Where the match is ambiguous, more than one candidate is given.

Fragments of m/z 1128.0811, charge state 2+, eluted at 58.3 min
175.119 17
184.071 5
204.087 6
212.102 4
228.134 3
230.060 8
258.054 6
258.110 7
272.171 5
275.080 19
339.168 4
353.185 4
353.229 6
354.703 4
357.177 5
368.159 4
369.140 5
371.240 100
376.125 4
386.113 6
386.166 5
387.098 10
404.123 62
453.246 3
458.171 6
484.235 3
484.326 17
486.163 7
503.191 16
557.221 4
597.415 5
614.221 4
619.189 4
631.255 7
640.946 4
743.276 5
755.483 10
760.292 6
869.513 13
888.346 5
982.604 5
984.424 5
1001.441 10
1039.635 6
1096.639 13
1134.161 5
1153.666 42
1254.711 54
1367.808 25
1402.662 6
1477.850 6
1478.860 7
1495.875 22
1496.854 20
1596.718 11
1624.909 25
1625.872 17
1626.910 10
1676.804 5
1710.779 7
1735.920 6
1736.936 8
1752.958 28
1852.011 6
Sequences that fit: {"C[+57.0215]NEVQEQLTGGGLNGTLIPVR": "99%"}
Modifications: carbamidomethylation on C1
Theoretical neutral mass: 2254.1376 Da
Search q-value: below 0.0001
Annotated peaks:
- y(1), 175.119
- y(3), 371.240
- y(4), 484.326
- y(5), 597.415
- y(7), 755.483
- y(8), 869.513
- y(9), 982.604
- y(10), 1039.635
- y(11), 1096.639
- y(12), 1153.666
- y(13), 1254.711
- y(14), 1367.808
- y(15), 1495.875
- y(16), 1624.909
- y(17), 1752.958
- y(18), 1852.011
- b(2), 275.080
- b(3), 404.123
- b(4), 503.191
- b(5), 631.255
- b(6), 760.292
- b(7), 888.346
- b(8), 1001.441
- y(3)-18, 353.229
- y(15)-18, 1477.850
- y(15)-17, 1478.860
- y(17)-17, 1735.920
- b(2)-17, 258.054
- b(3)-18, 386.113
- b(3)-17, 387.098
- b(4)-17, 486.163
- b(5)-17, 614.221
- b(6)-17, 743.276
- b(8)-17, 984.424
- a(3), 376.125
- VQ internal, 228.134
- QE internal, 258.110
- EVQ-18 internal, 339.168
- EVQ internal, 357.177
- QEQ-18 internal, 368.159
- QEQ internal, 386.166
- y(17)-17 13C, 1736.936

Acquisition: The sample was digested using trypsin. Dissociation method: HCD.